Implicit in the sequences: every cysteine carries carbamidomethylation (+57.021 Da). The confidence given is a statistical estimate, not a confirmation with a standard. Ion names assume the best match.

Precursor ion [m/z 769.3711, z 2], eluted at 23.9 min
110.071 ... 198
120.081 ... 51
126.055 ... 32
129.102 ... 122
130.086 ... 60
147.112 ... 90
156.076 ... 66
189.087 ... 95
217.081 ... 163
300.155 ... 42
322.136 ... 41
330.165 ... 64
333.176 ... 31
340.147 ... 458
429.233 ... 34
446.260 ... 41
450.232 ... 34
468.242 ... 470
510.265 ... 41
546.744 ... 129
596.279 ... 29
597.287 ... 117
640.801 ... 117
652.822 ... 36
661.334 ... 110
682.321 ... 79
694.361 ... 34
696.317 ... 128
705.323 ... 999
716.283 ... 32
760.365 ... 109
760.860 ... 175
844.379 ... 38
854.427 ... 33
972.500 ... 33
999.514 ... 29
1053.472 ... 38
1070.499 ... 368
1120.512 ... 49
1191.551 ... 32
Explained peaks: 147.112 is y1; 468.242 is y4; 844.379 is y7; 661.334 is y11 2+; 217.081 is b2; 330.165 is b3; 694.361 is b6; 1070.499 is b9; 696.317 is b12 2+; 129.102 is y1-H2O; 130.086 is y1-NH3; 450.232 is y4-H2O; 1120.512 is y9-NH3; 1191.551 is y10-NH3; 596.279 is y10-NH3 2+; 652.822 is y11-NH3 2+; 1053.472 is b9-NH3; 189.087 is a2; 760.365 is prec-H2O 2+; 760.860 is prec-NH3 2+; 322.136 is int LGE[+21.9819]; 110.071 is immonium H; 120.081 is immonium F
Rank 1: SEIAHRFNDLGEK plus a sodium ion in place of a proton (+21.982 Da), site not determined, probability 0.40

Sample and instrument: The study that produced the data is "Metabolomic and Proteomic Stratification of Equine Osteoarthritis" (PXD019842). The material is from Equus caballus. Recorded for this sample: material: synovial fluid; extract: ProteoMiner depleted. For digestion, trypsin was used. Recorded on Q Exactive.